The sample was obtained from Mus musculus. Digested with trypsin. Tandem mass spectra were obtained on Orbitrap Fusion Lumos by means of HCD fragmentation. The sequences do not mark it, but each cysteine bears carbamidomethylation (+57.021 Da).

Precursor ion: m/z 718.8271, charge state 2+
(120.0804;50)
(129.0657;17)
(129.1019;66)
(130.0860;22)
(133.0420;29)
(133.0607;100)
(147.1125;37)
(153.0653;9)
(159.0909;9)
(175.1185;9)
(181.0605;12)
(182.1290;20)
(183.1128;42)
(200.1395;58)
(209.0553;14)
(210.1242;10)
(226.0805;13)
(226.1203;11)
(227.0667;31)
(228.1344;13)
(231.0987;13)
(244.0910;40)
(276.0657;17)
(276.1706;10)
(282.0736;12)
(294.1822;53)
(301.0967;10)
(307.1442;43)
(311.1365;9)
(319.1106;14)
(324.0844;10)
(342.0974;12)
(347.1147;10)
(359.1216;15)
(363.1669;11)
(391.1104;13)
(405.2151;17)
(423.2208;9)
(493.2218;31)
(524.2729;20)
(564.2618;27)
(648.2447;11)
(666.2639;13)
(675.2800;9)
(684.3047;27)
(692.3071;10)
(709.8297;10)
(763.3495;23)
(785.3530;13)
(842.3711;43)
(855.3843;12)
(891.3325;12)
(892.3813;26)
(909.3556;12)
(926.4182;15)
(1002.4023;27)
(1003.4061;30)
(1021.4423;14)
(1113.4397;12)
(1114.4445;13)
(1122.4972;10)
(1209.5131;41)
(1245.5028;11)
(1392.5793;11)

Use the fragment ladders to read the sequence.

The precursor m/z of 718.8271 at charge 2+ translates to a neutral mass of 1435.640 Da.

Stepping through the y ions from the C-terminus, beginning from water plus a proton (19.018):
y1 147.1125: +128.0947 = K
y2 307.1442: +160.0317 = C(+57.02)
y3 493.2218: +186.0776 = W
y4 564.2618: +71.0400 = A
y5 692.3071: +128.0453 = Q
y6 763.3495: +71.0424 = A
y7 892.3813: +129.0318 = E
y8 1021.4423: +129.0610 = E
y9 1122.4972: +101.0549 = T
y10 1209.5131: +87.0159 = S
Gap from the last y ion to MH+: 227.13 = maybe A + R, or L/I + N, or Q + V; order not shown

What the steps support is [227.13]STEEAQAWCK; they leave the rest open.

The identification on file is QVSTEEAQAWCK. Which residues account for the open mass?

227.13 = QV (calculated 227.127)
Peptide mass: 1435.640 Da (calculated).

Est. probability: 99%
Labelled peaks:
  129.1019 y1-H2O
  130.0860 y1-NH3
  133.0420 imm. C(cam)
  147.1125 y1
  159.0909 imm. W
  200.1395 a2
  210.1242 b2-H2O
  228.1344 b2
  307.1442 y2
  493.2218 y3
  564.2618 y4
  675.2800 y5-NH3
  692.3071 y5
  709.8297 prec-H2O^2+
  763.3495 y6
  855.3843 b8-H2O
  892.3813 y7
  926.4182 b9-H2O
  1021.4423 y8
  1122.4972 y9
  1209.5131 y10
Further peaks fit a co-eluting peptide: DQDCDKFNQCGTCTEFK/3 at m/z 718.28, with b2 244.0910, y2 294.1822, b3 359.1216, y3 423.2208, y4 524.2729, y5 684.3047, y6 785.3530, y7 842.3711, y8 1002.4023